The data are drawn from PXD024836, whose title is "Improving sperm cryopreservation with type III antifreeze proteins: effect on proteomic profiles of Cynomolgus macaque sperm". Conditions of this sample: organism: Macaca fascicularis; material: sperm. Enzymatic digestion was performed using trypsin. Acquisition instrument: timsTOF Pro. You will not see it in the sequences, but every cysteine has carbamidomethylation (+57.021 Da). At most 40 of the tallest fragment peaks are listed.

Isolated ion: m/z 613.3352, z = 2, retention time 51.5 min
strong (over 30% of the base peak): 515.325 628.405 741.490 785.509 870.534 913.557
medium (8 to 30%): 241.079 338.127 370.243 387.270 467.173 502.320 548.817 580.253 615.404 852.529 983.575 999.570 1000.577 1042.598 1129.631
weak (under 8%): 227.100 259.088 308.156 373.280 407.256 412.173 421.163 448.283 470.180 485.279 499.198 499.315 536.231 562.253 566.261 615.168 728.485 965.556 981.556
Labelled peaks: {"y3": 387.270, "y4": 515.325, "y5": 628.405, "y6": 741.490, "y7": 870.534, "y8": 999.570, "y9^2": 548.817, "b2": 227.100, "y3-NH3": 370.243, "y7-H2O": 852.529, "y8-H2O": 981.556, "b3-H2O": 338.127, "b4-H2O": 467.173, "b5-H2O": 580.253, "EE-H2O internal": 241.079, "EE internal": 259.088, "y8 13C": 1000.577}
Call: EPEELLQVLR
Confidence: confident
PTMs: none | Calculated monoisotopic mass: 1224.6714 Da | Precursor error: -12.7 ppm | Matched intensity: 63% | Cleavages seen: 7 of 9 | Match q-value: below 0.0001